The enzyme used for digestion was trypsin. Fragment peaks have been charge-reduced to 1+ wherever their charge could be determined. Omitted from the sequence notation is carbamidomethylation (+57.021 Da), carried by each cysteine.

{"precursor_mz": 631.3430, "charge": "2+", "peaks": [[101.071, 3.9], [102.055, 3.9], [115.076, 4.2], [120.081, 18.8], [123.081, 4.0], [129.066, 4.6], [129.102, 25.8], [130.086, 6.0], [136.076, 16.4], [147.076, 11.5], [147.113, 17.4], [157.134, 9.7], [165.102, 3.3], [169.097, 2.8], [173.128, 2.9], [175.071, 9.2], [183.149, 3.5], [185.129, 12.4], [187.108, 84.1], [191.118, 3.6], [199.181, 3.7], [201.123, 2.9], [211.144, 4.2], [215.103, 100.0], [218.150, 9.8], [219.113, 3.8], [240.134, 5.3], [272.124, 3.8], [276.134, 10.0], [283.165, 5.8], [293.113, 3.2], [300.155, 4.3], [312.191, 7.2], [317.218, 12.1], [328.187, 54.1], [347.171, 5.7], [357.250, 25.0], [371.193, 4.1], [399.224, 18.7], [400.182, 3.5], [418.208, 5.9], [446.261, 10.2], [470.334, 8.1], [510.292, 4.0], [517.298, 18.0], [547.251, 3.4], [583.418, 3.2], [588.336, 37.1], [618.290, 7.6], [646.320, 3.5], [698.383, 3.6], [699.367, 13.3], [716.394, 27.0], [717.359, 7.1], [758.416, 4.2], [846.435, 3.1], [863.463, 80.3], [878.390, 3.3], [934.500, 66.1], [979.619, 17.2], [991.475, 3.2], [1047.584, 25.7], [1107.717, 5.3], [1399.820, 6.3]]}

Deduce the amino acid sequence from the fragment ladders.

Precursor m/z 631.3430 at 2+ works out to 1260.671 Da neutral mass.

Series: y; read from: C-terminus; start: water plus a proton (19.018):
y1 147.113: +128.095 = K
y2 218.150: +71.037 = A
y3 317.218: +99.068 = V
y4 446.261: +129.043 = E
y5 517.298: +71.037 = A
y6 588.336: +71.038 = A
y7 716.394: +128.058 = Q
y8 863.463: +147.069 = F
y9 934.500: +71.037 = A
y10 1047.584: +113.084 = L/I
Taking the last y ion from MH+ leaves 214.09 = maybe D + V; order not shown

b ladder (N-terminus first), start = proton (1.007):
b2 215.103: +214.096 = maybe D + V; order not shown
b3 328.187: +113.084 = L/I
b4 399.224: +71.037 = A

What the steps support is [214.096 Da]LAFQAAEVAK; they leave the rest open. L is written for L/I.

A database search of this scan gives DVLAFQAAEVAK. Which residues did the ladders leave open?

214.096 Da is DV, whose residues add up to 214.095.
Peptide mass: 1260.671 Da (calculated).

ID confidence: high, 99%
Matched peaks: Q immonium = 101.07 | E immonium = 102.06 | F immonium = 120.08 | y1-H2O = 129.10 | y1-NH3 = 130.09 | y1 = 147.11 | int(LA-CO) = 157.13 | int(LA) = 185.13 | a2 = 187.11 | int(AF-CO) = 191.12 | y2-NH3 = 201.12 | b2 = 215.10 | y2 = 218.15 | int(AF) = 219.11 | int(AAE) = 272.12 | int(FQ) = 276.13 | int(AEV) = 300.16 | y3 = 317.22 | b3 = 328.19 | int(AFQ) = 347.17 | int(AAEV) = 371.19 | b4 = 399.22 | int(QAAE) = 400.18 | int(AFQA) = 418.21 | y4 = 446.26 | y5 = 517.30 | y6 = 588.34 | y7-H2O = 698.38 | y7-NH3 = 699.37 | y7 = 716.39 | y8-NH3 = 846.44 | y8 = 863.46 | y9 = 934.50 | y10 = 1047.58